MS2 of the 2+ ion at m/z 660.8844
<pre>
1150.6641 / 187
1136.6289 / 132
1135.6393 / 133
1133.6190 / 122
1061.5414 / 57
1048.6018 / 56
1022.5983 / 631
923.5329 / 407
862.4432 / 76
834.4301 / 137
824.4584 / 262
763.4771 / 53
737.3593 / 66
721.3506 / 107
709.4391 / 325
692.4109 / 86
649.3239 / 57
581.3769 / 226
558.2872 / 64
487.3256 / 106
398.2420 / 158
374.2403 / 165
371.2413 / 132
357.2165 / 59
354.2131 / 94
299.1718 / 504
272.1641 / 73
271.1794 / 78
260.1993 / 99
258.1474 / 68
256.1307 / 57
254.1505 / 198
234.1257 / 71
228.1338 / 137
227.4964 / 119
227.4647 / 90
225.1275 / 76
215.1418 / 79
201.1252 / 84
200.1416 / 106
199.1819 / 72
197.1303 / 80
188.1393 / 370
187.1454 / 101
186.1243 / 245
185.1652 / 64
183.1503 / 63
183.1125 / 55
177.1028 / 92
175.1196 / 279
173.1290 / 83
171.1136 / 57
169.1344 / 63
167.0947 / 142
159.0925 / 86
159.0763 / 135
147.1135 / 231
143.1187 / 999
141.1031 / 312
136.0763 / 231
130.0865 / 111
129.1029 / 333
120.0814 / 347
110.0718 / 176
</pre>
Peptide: (cam)-KSDGIYIINLK
How sure: moderate, 75%
Other possibilities: K(cam)SDGIYIINLK, very low, 15%
The site of the modification is ambiguous.
Observed mass: 1319.754 Da
Matched peaks, assuming the first: y1-H2O = 129.1029 | y1-NH3 = 130.0865 | imm Y = 136.0763 | y1 = 147.1135 | b1 = 186.1243 | b2-NH3 = 256.1307 | y2 = 260.1993 | y3-NH3 = 357.2165 | y3 = 374.2403 | y4 = 487.3256 | b5 = 558.2872 | b6 = 721.3506 | y6 = 763.4771 | b7 = 834.4301 | y9 = 1048.6018 | b9 = 1061.5414 | y10 = 1135.6393

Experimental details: organism=Homo sapiens. Digestion enzyme: trypsin. Recorded with HCD fragmentation (instrument: Q Exactive HF).